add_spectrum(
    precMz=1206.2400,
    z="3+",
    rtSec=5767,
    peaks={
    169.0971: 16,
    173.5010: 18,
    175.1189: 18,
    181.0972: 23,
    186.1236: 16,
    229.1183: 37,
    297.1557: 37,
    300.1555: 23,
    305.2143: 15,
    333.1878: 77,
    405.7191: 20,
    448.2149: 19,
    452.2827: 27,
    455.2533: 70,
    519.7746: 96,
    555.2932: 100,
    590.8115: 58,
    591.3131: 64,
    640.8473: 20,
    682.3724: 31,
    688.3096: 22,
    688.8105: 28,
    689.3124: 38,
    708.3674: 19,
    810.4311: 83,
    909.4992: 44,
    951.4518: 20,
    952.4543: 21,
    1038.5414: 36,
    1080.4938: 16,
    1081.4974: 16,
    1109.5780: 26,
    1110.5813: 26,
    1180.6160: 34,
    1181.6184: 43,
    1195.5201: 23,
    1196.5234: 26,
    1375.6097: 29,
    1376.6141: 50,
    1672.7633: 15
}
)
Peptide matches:
1. [+304.2071]-FTEQVEAAVEALSSDPAQPM[+15.9949]DENEFIDASR, strong
PTMs: a TMTpro tag on the N-terminus and oxidation on M20 | Formula: C148[13C]7H239N37[15N]2O58S | Mass error: +3.7 ppm | Matched intensity: 51% | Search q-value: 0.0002 | Protein match: Catenin alpha-1 (Ctnna1, Q5U302) | Position in protein: 603-632 | Precursor neutral mass: 3615.698 Da | Stretches of unproven order: T2-E3, V9-M20, N23-E24, F25-I26, A28-S29
Peak identities:
| m/z | ion |
|---|---|
| 810.43 | b4 |
| 333.19 | y3 |
| 909.50 | b5 |
| 1181.62 | b8 iso1 |
| 297.16 | int(PAQ) |
| 1038.54 | b6 |
| 1180.62 | b8 |
| 682.37 | b3 |
| 1375.61 | y12-CH4SO |
| 452.28 | b1 |
| 1110.58 | b7 iso1 |
| 1109.58 | b7 |
| 1196.52 | y10 iso1 |
| 300.16 | int(VEA) |
| 1195.52 | y10 |
| 952.45 | y8 iso1 |
| 951.45 | y8 |
| 708.37 | y6 |
| 448.21 | y4 |
| 175.12 | y1 |
| 1081.50 | y9 iso1 |
| 1080.49 | y9 |
| 305.21 | tag ion |

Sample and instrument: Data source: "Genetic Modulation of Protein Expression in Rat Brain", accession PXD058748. In terms of species, the sample is from Rattus norvegicus. The peptides come from proteins digested with trypsin. Run on Orbitrap Fusion, fragmented with HCD.